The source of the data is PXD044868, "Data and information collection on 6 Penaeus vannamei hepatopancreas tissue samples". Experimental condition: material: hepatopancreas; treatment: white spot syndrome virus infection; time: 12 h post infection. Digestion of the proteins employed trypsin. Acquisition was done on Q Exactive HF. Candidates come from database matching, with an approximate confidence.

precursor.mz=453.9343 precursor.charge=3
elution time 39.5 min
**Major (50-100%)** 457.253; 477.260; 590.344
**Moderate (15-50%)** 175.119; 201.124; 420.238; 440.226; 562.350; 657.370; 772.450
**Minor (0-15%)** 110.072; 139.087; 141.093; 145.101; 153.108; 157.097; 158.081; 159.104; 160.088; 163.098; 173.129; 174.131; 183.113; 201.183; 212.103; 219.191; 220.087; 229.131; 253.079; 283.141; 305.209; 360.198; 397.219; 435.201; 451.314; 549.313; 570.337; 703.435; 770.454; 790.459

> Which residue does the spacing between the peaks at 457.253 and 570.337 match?
The two peaks differ by 113.084; this matches leucine or isoleucine (L/I), residue mass 113.084.

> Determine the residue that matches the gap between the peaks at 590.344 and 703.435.
For a gap of 113.091, the match is leucine or isoleucine (L/I), with residue mass 113.084.

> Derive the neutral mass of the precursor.
Neutral mass = 3 × (m/z − 1.00728) = 1358.781 Da.

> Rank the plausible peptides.
[+304.2054]-DGLLSIPNAR
Estimated confidence: 0.99
Alternative assignments: none

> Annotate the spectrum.
| m/z | ion |
|---|---|
| 175.12 | y(1) |
| 360.20 | y(3) |
| 457.25 | y(4) |
| 229.13 | y(4) 2+ |
| 570.34 | y(5) |
| 657.37 | y(6) |
| 770.45 | y(7) |
| 420.24 | b(1) |
| 477.26 | b(2) |
| 590.34 | b(3) |
| 703.44 | b(4) |
| 790.46 | b(5) |
| 440.23 | y(4)-NH3 |
| 772.45 | b(5)-H2O |
| 562.35 | a(3) |
| 173.13 | int LS-CO |
| 183.11 | int LS-H2O |
| 201.12 | int LS |
| 212.10 | int PN |
| 283.14 | int PNA |

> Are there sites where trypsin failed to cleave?
Missed sites: 0.

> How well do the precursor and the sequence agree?
m/z calculated: 453.9348. Resulting error: -1.0 ppm.

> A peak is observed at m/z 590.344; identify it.
m/z 590.344, ion b(3), the first 3 residues (DGL), charge 1+.

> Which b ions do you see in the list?
b1, b2, b3, b4 and b5.